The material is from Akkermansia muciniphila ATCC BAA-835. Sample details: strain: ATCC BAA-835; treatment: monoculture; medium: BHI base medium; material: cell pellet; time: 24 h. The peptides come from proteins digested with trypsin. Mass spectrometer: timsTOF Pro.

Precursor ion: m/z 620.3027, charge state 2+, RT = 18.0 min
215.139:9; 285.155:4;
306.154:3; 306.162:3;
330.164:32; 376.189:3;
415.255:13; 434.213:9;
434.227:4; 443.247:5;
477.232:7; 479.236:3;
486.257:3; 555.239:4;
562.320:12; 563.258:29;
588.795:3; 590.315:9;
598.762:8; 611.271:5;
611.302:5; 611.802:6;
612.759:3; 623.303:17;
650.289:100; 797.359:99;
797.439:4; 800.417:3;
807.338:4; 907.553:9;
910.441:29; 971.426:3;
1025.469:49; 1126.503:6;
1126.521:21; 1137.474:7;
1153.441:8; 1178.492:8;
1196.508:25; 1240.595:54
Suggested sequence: LTDLFSEQMR
Certainty: 99%
Calculated mass: 1238.5965 Da; Mass error: -4.6 ppm; Backbone bonds with an ion: 8 of 9; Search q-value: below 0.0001; Measured neutral mass: 1238.591 Da; Order not shown by the fragments: M9-R10
Explained peaks:
215.139:9 = b2; 285.155:4 = unknown;
306.154:3 = unknown; 306.162:3 = y2;
330.164:32 = b3; 376.189:3 = unknown;
415.255:13 = a4; 434.213:9 = y3;
434.227:4 = unknown; 443.247:5 = b4;
477.232:7 = internal-TDLF; 479.236:3 = unknown;
486.257:3 = unknown; 555.239:4 = unknown;
562.320:12 = a5; 563.258:29 = y4;
588.795:3 = unknown; 590.315:9 = b5;
598.762:8 = unknown; 611.271:5 = unknown;
611.302:5 = parent-H2O^2; 611.802:6 = parent-H2O^2 iso1;
612.759:3 = unknown; 623.303:17 = unknown;
650.289:100 = y5; 797.359:99 = y6;
797.439:4 = unknown; 800.417:3 = unknown;
807.338:4 = unknown; 907.553:9 = unknown;
910.441:29 = y7; 971.426:3 = unknown;
1025.469:49 = y8; 1126.503:6 = unknown;
1126.521:21 = y9; 1137.474:7 = unknown;
1153.441:8 = unknown; 1178.492:8 = unknown;
1196.508:25 = unknown; 1240.595:54 = unknown